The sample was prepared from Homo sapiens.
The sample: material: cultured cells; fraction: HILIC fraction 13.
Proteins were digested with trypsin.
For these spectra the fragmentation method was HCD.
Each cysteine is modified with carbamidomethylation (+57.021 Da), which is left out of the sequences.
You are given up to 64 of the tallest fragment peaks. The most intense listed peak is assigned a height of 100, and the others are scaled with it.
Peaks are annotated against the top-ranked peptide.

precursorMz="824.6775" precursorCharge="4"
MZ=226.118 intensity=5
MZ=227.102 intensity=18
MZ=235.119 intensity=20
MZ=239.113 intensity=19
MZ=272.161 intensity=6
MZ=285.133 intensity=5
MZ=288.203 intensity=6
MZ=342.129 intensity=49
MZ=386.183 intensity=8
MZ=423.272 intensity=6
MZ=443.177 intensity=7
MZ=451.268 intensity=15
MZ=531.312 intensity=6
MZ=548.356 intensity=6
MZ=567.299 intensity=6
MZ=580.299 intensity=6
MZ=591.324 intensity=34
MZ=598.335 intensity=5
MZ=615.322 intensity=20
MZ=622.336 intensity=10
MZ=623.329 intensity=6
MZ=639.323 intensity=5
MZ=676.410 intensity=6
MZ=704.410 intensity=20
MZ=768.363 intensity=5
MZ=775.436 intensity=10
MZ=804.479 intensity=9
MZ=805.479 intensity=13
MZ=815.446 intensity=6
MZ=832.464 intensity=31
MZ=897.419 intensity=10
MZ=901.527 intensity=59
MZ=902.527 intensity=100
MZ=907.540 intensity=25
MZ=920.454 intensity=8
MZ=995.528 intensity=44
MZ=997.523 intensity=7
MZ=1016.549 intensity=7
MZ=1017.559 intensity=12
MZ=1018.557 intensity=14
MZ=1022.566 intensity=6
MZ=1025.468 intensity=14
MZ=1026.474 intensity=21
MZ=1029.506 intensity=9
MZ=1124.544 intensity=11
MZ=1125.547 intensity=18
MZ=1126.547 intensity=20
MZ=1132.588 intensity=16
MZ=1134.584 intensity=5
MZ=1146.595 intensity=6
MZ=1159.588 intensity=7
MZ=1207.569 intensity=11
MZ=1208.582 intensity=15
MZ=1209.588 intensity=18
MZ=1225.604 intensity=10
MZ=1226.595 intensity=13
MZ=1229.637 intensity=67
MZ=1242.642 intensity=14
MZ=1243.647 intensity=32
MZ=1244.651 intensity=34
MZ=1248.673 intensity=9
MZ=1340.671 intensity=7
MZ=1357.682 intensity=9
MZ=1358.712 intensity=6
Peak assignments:
mz,ion
591.324,y5
704.410,y6 +L
832.464,y7 +Q
995.528,y8 +Y
1132.588,y9 +H
1229.637,y10 +P
615.322,y10^2+
1357.682,y11 +Q
451.268,b4
598.335,b5 +F
1159.588,b9
580.299,b9^2+
920.454,b16^2+
815.446,y7-NH3
1340.671,y11-NH3
423.272,a4
386.183,internal-THF
639.323,internal-PHYQL
ID: VLTHFFEREPPAASWAVQPHYQLPTAFR
Estimated probability: 90%
Elemental formula: C156H223N41O39
Monoisotopic mass: 3294.6727 Da
Error: +2.5 ppm
Bond coverage: 11 of 27
From protein: Xaa-Arg dipeptidase (PM20D2, Q8IYS1)
Residues: 61-88
Precursor neutral mass: 3294.681 Da
Order not fixed by the main ion series: V1-H4, F6-E9, P10-A16, P24-R28